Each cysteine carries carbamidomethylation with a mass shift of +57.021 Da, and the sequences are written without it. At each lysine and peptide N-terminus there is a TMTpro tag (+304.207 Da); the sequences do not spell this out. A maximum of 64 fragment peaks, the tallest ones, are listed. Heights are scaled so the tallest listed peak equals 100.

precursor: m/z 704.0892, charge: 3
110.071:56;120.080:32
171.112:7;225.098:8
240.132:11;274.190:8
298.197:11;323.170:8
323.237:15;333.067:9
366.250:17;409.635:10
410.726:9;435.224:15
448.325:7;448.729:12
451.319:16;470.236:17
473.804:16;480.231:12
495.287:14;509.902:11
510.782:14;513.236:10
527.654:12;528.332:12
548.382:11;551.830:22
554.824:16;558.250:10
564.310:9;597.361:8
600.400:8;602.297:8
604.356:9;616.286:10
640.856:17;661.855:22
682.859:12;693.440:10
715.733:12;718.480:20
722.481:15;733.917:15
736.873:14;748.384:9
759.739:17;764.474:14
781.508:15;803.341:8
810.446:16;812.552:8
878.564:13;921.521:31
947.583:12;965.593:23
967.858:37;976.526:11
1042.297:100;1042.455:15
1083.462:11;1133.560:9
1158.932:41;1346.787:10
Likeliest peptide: LSLIFSHMLAELK, tentative, 60%; else LSLIFSHMLAEIK, doubtful, 35%
Peak labels for the first candidate:
110.071 → imm. H
120.080 → imm. F
274.190 → y2-NH3^2
451.319 → y1
551.830 → b7^2
600.400 → b3-H2O
693.440 → y3
764.474 → y4
878.564 → b5
947.583 → b6-H2O
965.593 → b6
1346.787 → b9

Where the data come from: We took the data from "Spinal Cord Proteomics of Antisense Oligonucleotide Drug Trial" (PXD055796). The sample analysed here came from Homo sapiens. Sample details: run type: fraction series; material: spinal cord tissue; extract: high-pH reversed-phase peptide fraction; fraction: 62. For digestion, trypsin was used. Instrument: Orbitrap Astral (fragmentation by HCD).